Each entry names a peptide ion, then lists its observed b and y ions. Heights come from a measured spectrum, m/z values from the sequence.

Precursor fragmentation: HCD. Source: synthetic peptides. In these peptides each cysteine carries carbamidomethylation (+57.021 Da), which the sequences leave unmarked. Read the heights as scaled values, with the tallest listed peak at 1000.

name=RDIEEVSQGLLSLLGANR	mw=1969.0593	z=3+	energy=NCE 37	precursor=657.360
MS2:
175.119 180 y1, 272.135 160 b2, 289.162 60 y2,
322.156 20 b5 2+, 360.199 120 y3, 371.690 60 b6 2+,
385.219 50 b3, 415.206 80 b7 2+, 417.220 1000 y4,
479.235 20 b8 2+, 507.746 400 b9 2+, 514.262 150 b4,
530.305 770 y5, 564.288 30 b10 2+, 643.305 460 b5,
643.389 220 y6, 664.346 20 b12 2+, 730.421 900 y7,
742.373 360 b6, 829.405 150 b7, 843.505 490 y8,
956.589 50 y9, 1013.610 160 y10, 1014.485 680 b9,
1127.569 270 b10, 1141.669 20 y11, 1228.701 10 y12,
1240.653 20 b11, 1327.685 20 b12

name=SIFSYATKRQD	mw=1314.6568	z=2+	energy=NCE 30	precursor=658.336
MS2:
134.045 40 y1, 201.123 390 b2, 262.103 20 y2,
348.192 140 b3, 359.696 30 y6 2+, 418.204 120 y3,
435.224 80 b4, 441.227 100 y7 2+, 484.743 220 y8 2+,
527.788 20 b9 2+, 546.299 100 y4, 558.278 1000 y9 2+,
591.817 70 b10 2+, 614.820 70 y10 2+, 647.347 240 y5,
718.384 450 y6, 881.448 280 y7, 968.480 490 y8,
1054.568 30 b9, 1115.548 460 y9

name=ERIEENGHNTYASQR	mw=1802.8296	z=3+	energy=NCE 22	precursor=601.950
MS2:
175.119 42 y1, 286.151 42 b2, 390.210 83 y3,
420.204 83 y7 2+, 461.247 250 y4, 483.225 917 b8 2+,
488.733 167 y8 2+, 517.244 167 y9 2+, 528.278 42 b4,
540.247 1000 b9 2+, 574.266 333 y10 2+, 590.771 833 b10 2+,
624.310 417 y5, 638.787 125 y11 2+, 657.320 167 b5,
672.302 250 b11 2+, 707.821 167 b12 2+, 725.358 583 y6,
751.337 83 b13 2+, 759.850 125 y13 2+, 771.363 42 b6,
815.366 42 b14 2+, 828.385 208 b7, 839.401 667 y7